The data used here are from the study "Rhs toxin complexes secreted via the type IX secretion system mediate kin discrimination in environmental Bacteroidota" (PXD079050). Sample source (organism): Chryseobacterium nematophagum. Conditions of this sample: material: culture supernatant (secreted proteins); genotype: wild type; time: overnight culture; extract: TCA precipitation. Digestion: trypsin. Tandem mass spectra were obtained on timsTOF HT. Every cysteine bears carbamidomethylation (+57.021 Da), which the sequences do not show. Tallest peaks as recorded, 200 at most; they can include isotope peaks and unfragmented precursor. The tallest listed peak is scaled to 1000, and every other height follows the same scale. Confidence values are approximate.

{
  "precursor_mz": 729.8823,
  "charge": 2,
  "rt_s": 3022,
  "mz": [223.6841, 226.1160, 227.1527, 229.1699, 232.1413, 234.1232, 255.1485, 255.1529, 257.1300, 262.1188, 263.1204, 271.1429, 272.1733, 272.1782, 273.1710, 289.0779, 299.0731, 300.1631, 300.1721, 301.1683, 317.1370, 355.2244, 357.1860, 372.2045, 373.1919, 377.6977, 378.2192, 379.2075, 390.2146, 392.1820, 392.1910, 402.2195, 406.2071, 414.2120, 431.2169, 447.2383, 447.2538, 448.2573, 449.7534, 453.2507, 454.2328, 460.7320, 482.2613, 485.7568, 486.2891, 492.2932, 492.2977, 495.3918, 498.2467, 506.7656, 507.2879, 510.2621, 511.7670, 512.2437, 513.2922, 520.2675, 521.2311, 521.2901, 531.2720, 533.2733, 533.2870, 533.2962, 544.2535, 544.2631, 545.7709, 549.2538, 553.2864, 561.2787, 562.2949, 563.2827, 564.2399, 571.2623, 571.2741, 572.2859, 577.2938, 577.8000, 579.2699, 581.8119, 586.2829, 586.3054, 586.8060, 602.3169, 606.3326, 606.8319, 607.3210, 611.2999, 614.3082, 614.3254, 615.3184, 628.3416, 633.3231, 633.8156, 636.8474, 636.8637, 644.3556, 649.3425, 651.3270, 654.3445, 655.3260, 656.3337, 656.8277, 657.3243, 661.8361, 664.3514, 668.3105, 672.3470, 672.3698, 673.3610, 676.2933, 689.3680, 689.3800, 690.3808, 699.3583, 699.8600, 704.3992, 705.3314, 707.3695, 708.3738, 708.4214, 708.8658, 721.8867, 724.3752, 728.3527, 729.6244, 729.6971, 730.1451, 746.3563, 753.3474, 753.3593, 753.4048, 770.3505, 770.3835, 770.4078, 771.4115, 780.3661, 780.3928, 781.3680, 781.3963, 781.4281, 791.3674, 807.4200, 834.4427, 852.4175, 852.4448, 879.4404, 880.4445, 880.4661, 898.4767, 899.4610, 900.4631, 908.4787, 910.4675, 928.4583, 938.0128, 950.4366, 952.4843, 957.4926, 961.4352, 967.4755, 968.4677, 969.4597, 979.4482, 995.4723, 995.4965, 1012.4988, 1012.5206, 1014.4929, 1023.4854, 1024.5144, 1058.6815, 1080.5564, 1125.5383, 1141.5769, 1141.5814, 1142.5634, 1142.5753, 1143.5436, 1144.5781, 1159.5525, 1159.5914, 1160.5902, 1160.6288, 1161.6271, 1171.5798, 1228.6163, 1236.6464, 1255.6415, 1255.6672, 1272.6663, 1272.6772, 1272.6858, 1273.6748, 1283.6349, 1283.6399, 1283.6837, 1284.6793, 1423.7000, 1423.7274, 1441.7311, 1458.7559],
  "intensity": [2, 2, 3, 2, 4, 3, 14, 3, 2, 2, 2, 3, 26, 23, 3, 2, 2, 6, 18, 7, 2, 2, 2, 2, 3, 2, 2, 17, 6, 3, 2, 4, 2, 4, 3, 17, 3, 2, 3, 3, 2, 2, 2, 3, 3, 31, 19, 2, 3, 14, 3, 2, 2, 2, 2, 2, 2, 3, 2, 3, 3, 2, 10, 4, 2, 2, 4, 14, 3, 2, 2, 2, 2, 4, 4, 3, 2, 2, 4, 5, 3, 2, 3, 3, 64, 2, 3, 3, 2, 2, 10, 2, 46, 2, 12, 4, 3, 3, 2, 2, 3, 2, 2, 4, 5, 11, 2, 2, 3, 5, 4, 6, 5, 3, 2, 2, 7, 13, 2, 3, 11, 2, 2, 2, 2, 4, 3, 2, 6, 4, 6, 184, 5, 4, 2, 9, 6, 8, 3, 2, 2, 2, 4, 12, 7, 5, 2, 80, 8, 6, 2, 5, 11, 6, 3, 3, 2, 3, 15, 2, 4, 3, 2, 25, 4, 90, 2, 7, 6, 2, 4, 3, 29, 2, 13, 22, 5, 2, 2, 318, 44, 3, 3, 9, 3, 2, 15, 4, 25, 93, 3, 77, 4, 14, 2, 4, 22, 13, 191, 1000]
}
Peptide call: WLFNKYDLFGR - 99%
Mods: none
Chemical formula: C72H99N17O16
Calculated mass: 1457.7456 Da
Mass error: +3.1 ppm
Explained intensity: 73%
Fragment assignments: 232.1413 = y2 | 234.1232 = int(FN-CO) | 262.1188 = int(FN) | 272.1782 = a2 | 300.1721 = b2 | 379.2075 = y3 | 390.2146 = int(FNK) | 392.1820 = int(YDL) | 406.2071 = int(NKY) | 447.2383 = b3 | 492.2932 = y4 | 498.2467 = y8-NH3²⁺ | 506.7656 = y8²⁺ | 533.2870 = a4 | 544.2535 = b4-NH3 | 561.2787 = b4 | 607.3210 = y5 | 614.3082 = b9²⁺ | 633.8156 = b10-H2O²⁺ | 636.8474 = y10²⁺ | 672.3470 = b5-NH3 | 689.3800 = b5 | 753.3593 = y6-NH3 | 770.3835 = y6 | 834.4427 = b6-H2O | 852.4448 = b6 | 880.4661 = y7-H2O | 898.4767 = y7 | 950.4366 = b7-NH3 | 967.4755 = b7 | 995.4965 = y8-NH3 | 1012.5206 = y8 | 1080.5564 = b8 | 1141.5769 = y9-H2O | 1142.5634 = y9-NH3 | 1142.5753 = y9-H2O M+1 | 1159.5914 = y9 | 1160.5902 = y9 M+1 | 1255.6415 = y10-NH3 | 1272.6772 = y10 | 1273.6748 = y10 M+1 | 1458.7559 = parent